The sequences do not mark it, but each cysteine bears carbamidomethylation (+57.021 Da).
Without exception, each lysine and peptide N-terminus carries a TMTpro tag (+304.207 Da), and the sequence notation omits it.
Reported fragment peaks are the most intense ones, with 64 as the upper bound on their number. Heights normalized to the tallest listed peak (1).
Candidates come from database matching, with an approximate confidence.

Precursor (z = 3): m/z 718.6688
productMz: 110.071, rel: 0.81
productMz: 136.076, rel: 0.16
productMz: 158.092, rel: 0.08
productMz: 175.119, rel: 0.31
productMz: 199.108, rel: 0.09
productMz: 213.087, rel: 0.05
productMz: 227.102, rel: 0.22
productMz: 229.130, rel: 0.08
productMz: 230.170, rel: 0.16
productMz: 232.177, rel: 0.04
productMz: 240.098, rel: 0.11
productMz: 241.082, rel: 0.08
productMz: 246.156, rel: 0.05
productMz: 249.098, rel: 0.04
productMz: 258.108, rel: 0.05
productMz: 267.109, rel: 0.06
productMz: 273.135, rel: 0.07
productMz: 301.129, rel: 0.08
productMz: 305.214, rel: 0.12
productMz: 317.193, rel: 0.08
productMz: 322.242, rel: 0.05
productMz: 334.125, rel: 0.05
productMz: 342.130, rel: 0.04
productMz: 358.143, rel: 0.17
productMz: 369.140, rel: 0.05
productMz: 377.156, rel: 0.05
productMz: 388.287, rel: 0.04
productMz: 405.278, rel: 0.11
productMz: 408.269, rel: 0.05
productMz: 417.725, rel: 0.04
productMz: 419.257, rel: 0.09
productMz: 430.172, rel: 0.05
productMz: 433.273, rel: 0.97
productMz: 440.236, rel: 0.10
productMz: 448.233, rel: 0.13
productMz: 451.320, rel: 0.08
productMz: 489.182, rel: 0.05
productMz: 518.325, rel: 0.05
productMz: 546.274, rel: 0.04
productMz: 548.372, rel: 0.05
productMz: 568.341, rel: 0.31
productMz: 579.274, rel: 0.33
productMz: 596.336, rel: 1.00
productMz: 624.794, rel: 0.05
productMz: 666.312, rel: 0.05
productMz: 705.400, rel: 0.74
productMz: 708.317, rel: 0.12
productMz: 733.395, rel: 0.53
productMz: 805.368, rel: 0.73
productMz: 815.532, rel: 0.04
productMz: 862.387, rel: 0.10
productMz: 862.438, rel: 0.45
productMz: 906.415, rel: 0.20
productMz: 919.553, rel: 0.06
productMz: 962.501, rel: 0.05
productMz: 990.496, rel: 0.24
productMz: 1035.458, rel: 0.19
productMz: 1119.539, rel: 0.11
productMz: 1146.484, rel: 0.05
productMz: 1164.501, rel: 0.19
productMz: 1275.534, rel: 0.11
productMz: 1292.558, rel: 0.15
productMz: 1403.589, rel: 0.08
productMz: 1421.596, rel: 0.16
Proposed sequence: QYHEQEETPEMMAAR
Confidence: secure
Monoisotopic mass: 2152.9842 Da
Precursor error: +0.2 ppm
Intensity explained: 89%
Bond coverage: 14 of 14
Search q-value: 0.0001
Labelled peaks: 110.071: imm(H) | 136.076: imm(Y) | 158.092: y1-NH3 | 175.119: y1 | 199.108: int. TP | 227.102: int. PE | 229.130: y2-NH3 | 240.098: int. EQ-H2O | 246.156: y2 | 249.098: int. HE-H2O | 258.108: int. EQ | 267.109: int. HE | 273.135: int. YH-CO | 301.129: int. YH | 305.214: cleaved tag | 317.193: y3 | 334.125: int. MMA | 358.143: int. PEM | 405.278: a1 | 430.172: int. YHE | 433.273: b1 | 448.233: y4 | 489.182: int. PEMM | 568.341: a2 | 579.274: y5 | 596.336: b2 | 624.794: b7++ | 666.312: b8-H2O++ | 705.400: a3 | 708.317: y6 | 733.395: b3 | 805.368: y7 | 862.438: b4 | 906.415: y8 | 962.501: a5 | 990.496: b5 | 1035.458: y9 | 1119.539: b6 | 1146.484: y10-H2O | 1164.501: y10 | 1275.534: y11-NH3 | 1292.558: y11 | 1403.589: y12-H2O | 1421.596: y12

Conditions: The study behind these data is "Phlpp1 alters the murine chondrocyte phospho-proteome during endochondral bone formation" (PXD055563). The sample was sourced from Mus musculus. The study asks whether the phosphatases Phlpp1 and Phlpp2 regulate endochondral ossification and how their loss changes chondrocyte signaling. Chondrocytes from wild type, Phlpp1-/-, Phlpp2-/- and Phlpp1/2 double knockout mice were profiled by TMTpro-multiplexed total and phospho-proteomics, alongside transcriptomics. Experimental condition: material: chondrocytes; extract: total protein (unenriched); fraction: 08. Cleaved with trypsin. The peptides were measured on Orbitrap Fusion Lumos.